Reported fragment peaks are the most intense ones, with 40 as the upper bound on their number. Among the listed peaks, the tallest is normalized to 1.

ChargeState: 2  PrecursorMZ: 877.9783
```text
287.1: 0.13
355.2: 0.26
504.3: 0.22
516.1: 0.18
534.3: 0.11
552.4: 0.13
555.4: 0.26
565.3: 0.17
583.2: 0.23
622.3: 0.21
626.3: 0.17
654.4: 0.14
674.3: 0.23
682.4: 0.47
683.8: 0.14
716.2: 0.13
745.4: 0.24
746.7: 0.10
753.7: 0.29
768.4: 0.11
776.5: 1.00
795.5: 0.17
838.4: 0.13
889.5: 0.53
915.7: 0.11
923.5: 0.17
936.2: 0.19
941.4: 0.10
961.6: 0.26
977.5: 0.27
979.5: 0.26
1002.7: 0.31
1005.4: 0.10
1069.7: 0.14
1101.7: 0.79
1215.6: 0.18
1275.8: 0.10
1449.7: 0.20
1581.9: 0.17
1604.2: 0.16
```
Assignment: APWEGIVLIPFIDER (90%)
Modified residues: none
Formula: C84H127N19O22
Monoisotopic mass: 1753.9403 Da
Mass error: +1.0 ppm
Share of listed intensity explained: 40%
Bonds covered: 5 of 14
Precursor neutral mass: 1753.942 Da
Order not shown by the fragments: A1-W3, E4-I6, P10-R15
Peak labels:
b3: 355.2
a6: 626.3
b6: 654.4
y6: 776.5
y7: 889.5
b9-H2O: 961.6
b9: 979.5
y8: 1002.7
y9: 1101.7

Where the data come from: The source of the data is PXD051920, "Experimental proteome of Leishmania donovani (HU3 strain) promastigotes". The sample originates from Leishmania donovani. Sample conditions: strain: HU3; material: promastigote cells; time: mid-logarithmic growth phase; medium: RPMI with 10% fetal bovine serum and hemin. The proteins were cleaved with trypsin. What were the spectra measured on? LTQ Orbitrap Velos. Fragment m/z values are accurate only to about 0.5.